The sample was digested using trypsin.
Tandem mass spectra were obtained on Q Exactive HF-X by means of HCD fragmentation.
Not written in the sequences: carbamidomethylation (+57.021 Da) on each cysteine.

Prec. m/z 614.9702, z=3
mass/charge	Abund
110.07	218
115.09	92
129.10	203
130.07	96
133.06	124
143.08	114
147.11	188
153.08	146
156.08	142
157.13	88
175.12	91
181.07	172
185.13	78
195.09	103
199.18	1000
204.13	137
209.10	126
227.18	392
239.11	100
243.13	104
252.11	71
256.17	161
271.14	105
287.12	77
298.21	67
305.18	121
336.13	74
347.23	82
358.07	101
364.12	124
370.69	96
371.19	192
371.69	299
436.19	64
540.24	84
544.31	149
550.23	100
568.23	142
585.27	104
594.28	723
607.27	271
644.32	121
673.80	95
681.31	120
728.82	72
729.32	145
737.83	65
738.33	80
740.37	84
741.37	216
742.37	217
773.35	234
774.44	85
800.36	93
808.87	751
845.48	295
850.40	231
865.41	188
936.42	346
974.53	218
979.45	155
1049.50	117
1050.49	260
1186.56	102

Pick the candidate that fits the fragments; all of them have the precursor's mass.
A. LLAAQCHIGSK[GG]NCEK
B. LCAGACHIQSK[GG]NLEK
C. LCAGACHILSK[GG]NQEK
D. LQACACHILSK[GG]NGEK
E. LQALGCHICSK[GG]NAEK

The answer is A. Matched b and y ions stand at 13 for A, 2 for B, 2 for C, 2 for D and 2 for E.

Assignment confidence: near certain, 99%
Annotated peaks:
147.11: y1
436.19: y3
550.23: y4
936.42: y7
1049.50: y8
1186.56: y9
673.80: y10^2
737.83: y11^2
773.35: y12^2
808.87: y13^2
865.41: y14^2
227.18: b2
298.21: b3
129.10: y1-H2O
585.27: y9-NH3^2
728.82: y11-H2O^2
729.32: y11-NH3^2
800.36: y13-NH3^2
199.18: a2
256.17: internal LAA
271.14: internal AAQ
110.07: imm H
738.33: y11^2 13C